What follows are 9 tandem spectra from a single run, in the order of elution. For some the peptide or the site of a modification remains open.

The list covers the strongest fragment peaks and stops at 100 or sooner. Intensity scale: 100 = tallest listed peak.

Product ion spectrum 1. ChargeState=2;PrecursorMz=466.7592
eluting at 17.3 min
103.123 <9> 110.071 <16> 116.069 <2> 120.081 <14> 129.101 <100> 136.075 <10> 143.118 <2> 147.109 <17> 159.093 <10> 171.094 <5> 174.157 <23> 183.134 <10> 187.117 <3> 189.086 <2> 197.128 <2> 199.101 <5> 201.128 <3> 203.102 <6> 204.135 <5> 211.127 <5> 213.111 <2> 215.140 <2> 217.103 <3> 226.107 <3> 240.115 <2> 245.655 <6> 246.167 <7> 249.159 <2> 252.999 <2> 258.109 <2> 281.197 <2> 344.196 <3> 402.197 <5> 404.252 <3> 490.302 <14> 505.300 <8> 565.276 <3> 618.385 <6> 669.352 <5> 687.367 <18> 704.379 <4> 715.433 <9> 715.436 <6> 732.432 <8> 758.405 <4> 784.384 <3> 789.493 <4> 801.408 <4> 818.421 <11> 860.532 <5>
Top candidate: ESPLTSLGK at M+1 0.90
PTMs: none; Chemical formula: C40H70N10O15; Precursor neutral mass: 931.504 Da (M+1 peak)
Labelled peaks: y2 = 204.135 | y4 = 404.252 | y5 = 505.300 | y6 = 618.385 | y7 = 715.436 | y1-H2O = 129.101 | a2 = 189.086

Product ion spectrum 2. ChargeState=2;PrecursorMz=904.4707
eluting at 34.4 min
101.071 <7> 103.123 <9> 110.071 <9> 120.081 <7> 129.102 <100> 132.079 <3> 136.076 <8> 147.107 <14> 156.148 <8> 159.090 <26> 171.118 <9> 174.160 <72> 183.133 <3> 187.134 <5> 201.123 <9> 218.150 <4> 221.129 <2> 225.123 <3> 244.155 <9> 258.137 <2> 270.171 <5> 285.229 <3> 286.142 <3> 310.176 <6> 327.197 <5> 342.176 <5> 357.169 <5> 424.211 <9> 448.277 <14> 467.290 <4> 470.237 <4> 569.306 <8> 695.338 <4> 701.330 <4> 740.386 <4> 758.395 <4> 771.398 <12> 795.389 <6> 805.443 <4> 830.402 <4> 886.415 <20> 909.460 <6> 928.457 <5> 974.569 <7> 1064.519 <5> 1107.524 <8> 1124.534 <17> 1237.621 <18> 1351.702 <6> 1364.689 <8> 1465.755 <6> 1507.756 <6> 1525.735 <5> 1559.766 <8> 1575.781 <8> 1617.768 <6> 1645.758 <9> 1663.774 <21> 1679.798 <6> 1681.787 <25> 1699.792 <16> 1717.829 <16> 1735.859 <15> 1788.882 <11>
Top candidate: VNQNLLESHSFINYK at M+2 0.99
PTMs: none; Chemical formula: C81H124N22O25; Precursor neutral mass: 1806.927 Da (M+2 peak)
Labelled peaks: y2 = 310.176 | y3 = 424.211 | y6 = 771.398 | y9 = 1124.534 | y10 = 1237.621 | b3 = 342.176 | b5 = 569.306 | b14^2 = 830.402 | y1-H2O = 129.102 | y9-NH3 = 1107.524 | y13-NH3 = 1575.781 | b12-H2O = 1364.689 | Q immonium = 101.071 | H immonium = 110.071 | F immonium = 120.081 | Y immonium = 136.076

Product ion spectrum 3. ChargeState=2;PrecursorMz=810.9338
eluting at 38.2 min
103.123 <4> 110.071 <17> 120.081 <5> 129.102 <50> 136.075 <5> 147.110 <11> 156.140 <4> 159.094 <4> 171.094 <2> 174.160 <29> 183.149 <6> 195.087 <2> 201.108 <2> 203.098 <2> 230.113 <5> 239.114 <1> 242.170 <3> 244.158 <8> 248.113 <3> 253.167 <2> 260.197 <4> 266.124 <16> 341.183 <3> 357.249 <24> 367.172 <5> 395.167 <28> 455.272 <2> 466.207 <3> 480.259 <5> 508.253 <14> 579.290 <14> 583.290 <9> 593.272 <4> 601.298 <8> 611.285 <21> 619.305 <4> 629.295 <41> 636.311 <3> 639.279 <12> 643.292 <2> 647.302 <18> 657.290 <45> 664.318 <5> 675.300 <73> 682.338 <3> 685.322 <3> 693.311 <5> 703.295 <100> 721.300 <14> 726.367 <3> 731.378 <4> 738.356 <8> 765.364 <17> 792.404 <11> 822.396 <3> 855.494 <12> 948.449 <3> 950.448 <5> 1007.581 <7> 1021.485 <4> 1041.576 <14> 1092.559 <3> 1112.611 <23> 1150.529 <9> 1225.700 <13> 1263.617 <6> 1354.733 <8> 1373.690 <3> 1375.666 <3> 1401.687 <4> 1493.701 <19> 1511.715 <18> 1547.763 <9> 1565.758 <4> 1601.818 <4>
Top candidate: AGHEIAWGQAELPLK at M+1 0.99
PTMs: none; Chemical formula: C74H114N20O21; Precursor neutral mass: 1619.853 Da (M+1 peak)
Labelled peaks: y1 = 147.110 | y2 = 260.197 | y3 = 357.249 | y8 = 855.494 | y9 = 1041.576 | y10 = 1112.611 | y11 = 1225.700 | y12 = 1354.733 | b3 = 266.124 | b4 = 395.167 | b5 = 508.253 | b6 = 579.290 | b7 = 765.364 | b8 = 822.396 | b9 = 950.448 | b10 = 1021.485 | b11 = 1150.529 | b12 = 1263.617 | y1-H2O = 129.102 | b3-H2O = 248.113 | a4 = 367.172 | a5 = 480.259 | H immonium = 110.071 | W immonium = 159.094

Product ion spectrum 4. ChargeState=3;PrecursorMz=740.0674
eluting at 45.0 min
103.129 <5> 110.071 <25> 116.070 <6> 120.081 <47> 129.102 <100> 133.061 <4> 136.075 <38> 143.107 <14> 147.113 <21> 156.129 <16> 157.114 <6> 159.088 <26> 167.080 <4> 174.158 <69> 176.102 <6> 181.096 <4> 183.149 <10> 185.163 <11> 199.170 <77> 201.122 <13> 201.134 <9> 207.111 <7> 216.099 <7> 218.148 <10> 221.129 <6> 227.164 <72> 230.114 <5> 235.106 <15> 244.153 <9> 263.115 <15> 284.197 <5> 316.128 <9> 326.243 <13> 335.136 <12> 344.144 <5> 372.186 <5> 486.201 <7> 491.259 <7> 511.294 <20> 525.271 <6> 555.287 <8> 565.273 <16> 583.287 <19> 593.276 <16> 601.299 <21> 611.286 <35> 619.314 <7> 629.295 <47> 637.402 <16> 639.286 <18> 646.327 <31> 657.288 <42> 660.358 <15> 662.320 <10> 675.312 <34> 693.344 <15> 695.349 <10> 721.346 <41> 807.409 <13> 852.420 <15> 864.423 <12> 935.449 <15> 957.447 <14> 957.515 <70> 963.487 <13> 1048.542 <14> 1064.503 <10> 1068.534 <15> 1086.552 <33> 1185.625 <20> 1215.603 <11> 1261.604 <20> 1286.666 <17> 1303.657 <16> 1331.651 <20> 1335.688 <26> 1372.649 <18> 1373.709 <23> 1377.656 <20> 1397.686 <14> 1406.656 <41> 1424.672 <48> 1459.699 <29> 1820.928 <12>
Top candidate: LLVAYGNLSTVEPTLHQYAK at M+1 0.90; else LLVAYGN[+0.9840]LSTVEPTLHQYAK 0.05
The 1 Da shift has two readings: isotope or deamidation.
PTMs: none; Chemical formula: C102H161N25O30; Precursor neutral mass: 2217.180 Da (M+1 peak)
Labelled peaks, taking the likeliest candidate: y1 = 147.113 | y2 = 218.148 | y5 = 646.327 | y8 = 957.515 | y9 = 1086.552 | y10 = 1185.625 | y11 = 1286.666 | y12 = 1373.709 | y16 = 1820.928 | b3 = 326.243 | y1-H2O = 129.102 | y2-NH3 = 201.122 | y4-H2O = 491.259 | y5-NH3 = 629.295 | y9-H2O = 1068.534 | internal-LVA = 284.197 | internal-YGN = 335.136 | internal-GNLS = 372.186 | H immonium = 110.071 | Y immonium = 136.075

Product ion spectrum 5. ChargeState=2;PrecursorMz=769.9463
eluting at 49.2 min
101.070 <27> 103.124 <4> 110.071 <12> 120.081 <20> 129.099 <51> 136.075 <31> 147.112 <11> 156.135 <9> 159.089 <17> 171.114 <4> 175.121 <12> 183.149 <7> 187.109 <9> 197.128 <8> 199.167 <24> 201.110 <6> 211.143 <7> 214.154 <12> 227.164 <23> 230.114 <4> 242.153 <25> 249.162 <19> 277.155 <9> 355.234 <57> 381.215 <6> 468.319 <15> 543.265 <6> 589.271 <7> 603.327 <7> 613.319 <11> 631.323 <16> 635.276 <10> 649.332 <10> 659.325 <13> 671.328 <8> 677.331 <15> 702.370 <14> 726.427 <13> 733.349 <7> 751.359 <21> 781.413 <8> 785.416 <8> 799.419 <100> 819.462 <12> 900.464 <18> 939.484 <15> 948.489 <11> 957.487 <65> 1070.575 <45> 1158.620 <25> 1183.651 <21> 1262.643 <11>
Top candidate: ILQILGTPPEDTLK at M+1 0.99
PTMs: none; Chemical formula: C70H120N16O22; Precursor neutral mass: 1537.878 Da (M+1 peak)
Labelled peaks: y1 = 147.112 | y6 = 702.370 | y7 = 799.419 | y8 = 900.464 | y9 = 957.487 | y10 = 1070.575 | y11 = 1183.651 | b3 = 355.234 | b4 = 468.319 | y7-H2O = 781.413 | y9-H2O = 939.484 | Q immonium = 101.070

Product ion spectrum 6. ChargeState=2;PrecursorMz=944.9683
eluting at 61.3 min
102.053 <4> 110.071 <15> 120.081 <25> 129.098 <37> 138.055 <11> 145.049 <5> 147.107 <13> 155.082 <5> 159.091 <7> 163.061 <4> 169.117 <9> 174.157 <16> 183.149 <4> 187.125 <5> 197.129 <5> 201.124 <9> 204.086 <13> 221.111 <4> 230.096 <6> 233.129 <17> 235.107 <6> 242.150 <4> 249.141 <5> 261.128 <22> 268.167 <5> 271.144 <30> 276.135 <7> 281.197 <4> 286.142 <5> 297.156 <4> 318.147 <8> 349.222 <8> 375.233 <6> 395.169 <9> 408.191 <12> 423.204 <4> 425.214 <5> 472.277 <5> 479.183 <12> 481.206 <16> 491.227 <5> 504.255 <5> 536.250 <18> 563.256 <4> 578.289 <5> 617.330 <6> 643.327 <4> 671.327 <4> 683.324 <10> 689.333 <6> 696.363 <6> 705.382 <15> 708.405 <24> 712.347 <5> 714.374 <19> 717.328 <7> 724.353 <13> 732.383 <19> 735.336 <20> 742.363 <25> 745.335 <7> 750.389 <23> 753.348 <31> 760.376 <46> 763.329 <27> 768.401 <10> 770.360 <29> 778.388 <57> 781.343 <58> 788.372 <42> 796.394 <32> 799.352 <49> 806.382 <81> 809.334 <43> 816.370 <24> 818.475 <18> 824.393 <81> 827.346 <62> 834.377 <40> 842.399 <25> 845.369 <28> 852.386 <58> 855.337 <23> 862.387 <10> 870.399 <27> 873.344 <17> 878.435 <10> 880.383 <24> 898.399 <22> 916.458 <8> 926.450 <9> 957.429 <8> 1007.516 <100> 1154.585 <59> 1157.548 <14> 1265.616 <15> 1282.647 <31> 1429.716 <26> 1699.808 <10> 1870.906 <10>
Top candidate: GAAPYFQFPSDYGISLR 0.99
PTMs: none; Chemical formula: C89H125N21O25; Error: +3.4 ppm; Precursor neutral mass: 1887.922 Da
Labelled peaks: y3 = 375.233 | y6 = 708.405 | y9 = 1007.516 | y9^2 = 504.255 | y10 = 1154.585 | y11 = 1282.647 | y12 = 1429.716 | y16^2 = 916.458 | b4 = 297.156 | b7 = 735.336 | y11-NH3 = 1265.616 | y13-NH3^2 = 788.372 | b7-H2O = 717.328 | F immonium = 120.081

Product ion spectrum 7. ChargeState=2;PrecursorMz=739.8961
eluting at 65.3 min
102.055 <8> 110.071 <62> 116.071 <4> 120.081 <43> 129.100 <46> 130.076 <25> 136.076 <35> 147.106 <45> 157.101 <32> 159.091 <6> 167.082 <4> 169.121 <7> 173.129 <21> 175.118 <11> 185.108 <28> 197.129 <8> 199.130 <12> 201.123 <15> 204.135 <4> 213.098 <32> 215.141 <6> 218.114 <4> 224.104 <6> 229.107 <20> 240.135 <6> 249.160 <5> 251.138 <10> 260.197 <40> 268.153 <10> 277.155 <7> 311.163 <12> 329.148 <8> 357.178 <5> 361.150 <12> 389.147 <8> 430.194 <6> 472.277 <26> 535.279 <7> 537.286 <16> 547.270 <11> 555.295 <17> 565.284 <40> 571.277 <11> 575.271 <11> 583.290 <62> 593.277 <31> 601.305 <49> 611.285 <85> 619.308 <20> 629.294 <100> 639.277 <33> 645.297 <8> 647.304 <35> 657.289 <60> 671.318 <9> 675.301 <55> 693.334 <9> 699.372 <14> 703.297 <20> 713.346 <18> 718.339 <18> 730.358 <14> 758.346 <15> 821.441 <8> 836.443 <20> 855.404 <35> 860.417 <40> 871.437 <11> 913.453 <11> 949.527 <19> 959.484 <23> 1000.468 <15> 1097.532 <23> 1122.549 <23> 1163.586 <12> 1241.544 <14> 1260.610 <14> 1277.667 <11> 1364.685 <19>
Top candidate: SINDVLHYFITR at M+1 0.65; else something unlisted 0.35
Precursor neutral mass: 1477.778 Da (M+1 peak)
Labelled peaks: y1 = 175.118 | y6 = 836.443 | y7 = 949.527 | y10 = 1277.667 | b2 = 201.123 | b4 = 430.194 | a2 = 173.129 | H immonium = 110.071 | F immonium = 120.081 | Y immonium = 136.076

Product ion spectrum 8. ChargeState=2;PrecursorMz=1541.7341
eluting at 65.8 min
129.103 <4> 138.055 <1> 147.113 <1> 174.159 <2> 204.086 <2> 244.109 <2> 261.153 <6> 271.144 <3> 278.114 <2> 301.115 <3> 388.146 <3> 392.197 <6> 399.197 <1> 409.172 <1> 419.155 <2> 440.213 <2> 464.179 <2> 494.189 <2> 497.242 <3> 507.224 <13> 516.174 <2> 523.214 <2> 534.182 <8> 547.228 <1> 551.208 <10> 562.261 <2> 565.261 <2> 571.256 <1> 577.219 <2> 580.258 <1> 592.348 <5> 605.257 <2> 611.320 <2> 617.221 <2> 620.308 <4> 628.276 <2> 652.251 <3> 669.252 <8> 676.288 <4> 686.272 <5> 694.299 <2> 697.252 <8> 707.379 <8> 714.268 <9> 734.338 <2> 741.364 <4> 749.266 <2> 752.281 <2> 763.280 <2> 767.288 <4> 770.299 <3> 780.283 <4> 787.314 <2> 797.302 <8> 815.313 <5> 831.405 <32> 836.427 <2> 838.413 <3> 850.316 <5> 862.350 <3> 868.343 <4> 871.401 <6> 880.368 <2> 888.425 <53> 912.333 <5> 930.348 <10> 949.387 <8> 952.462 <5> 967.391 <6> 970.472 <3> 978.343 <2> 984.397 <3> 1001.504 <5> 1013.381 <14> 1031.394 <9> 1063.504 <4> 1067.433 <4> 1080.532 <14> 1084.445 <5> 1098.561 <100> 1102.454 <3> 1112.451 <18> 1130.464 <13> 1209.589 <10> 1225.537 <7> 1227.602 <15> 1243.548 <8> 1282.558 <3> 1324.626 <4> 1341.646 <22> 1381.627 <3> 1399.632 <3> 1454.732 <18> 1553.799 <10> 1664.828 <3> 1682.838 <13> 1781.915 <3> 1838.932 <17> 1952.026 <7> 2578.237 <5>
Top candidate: YSGENYTDTVIGVEVLNEPLGPNIDMNK at M+1 0.99
PTMs: none; Chemical formula: C134H209N33O48S; Precursor neutral mass: 3081.454 Da (M+1 peak)
Labelled peaks: y1 = 147.113 | y2 = 261.153 | y3 = 392.197 | y4 = 507.224 | y5 = 620.308 | y7 = 831.405 | y8 = 888.425 | y9 = 1001.504 | y10 = 1098.561 | y11 = 1227.602 | y12 = 1341.646 | y13 = 1454.732 | y14 = 1553.799 | y15 = 1682.838 | y16 = 1781.915 | y17 = 1838.932 | y18 = 1952.026 | b5 = 551.208 | b6 = 714.268 | b7 = 815.313 | b8 = 930.348 | b9 = 1031.394 | b10 = 1130.464 | b11 = 1243.548 | b13 = 1399.632 | y1-H2O = 129.103 | y8-NH3 = 871.401 | y11-H2O = 1209.589 | y12-NH3 = 1324.626 | y15-H2O = 1664.828 | b4-H2O = 419.155 | b5-NH3 = 534.182 | b6-NH3 = 697.252 | b7-H2O = 797.302 | b8-H2O = 912.333 | b9-H2O = 1013.381 | b10-H2O = 1112.451 | b11-H2O = 1225.537 | b12-H2O = 1282.558 | b13-H2O = 1381.627 | a5 = 523.214 | internal-NY = 278.114 | internal-GEN = 301.115 | internal-SGEN = 388.146 | internal-PNID = 440.213 | internal-GENY = 464.179 | internal-NYTD = 494.189 | internal-PNIDM = 571.256 | internal-PLGPNI = 592.348

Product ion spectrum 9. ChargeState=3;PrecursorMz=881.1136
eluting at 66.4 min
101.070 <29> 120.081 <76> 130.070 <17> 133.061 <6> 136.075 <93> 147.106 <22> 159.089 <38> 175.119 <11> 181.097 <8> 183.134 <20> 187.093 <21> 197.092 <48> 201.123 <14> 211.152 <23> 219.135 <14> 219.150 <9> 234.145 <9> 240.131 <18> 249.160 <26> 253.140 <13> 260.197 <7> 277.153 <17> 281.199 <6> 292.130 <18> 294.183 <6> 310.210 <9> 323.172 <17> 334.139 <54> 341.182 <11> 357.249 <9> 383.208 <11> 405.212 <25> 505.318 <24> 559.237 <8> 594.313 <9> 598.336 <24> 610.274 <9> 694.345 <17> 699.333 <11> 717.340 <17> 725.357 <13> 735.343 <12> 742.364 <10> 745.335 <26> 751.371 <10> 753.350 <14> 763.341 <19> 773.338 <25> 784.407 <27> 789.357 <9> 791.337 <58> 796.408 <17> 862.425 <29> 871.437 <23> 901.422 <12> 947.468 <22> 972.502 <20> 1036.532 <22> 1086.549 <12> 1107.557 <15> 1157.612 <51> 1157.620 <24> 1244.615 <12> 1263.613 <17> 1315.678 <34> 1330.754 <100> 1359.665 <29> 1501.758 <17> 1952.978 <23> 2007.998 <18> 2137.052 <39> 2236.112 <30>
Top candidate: LYQVEYALESISHAGTAIGIM[+15.9949]TEK at M+1 0.80; else something unlisted 0.20
Precursor neutral mass: 2640.319 Da (M+1 peak)
Labelled peaks: y6 = 694.345 | y10 = 1036.532 | y11 = 1107.557 | y12 = 1244.615 | y19 = 2007.998 | y20 = 2137.052 | y21 = 2236.112 | b2 = 277.153 | b3 = 405.212 | y2-NH3^2 = 130.070 | a2 = 249.160 | Q immonium = 101.070 | Y immonium = 136.075

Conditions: The digest was prepared with trypsin.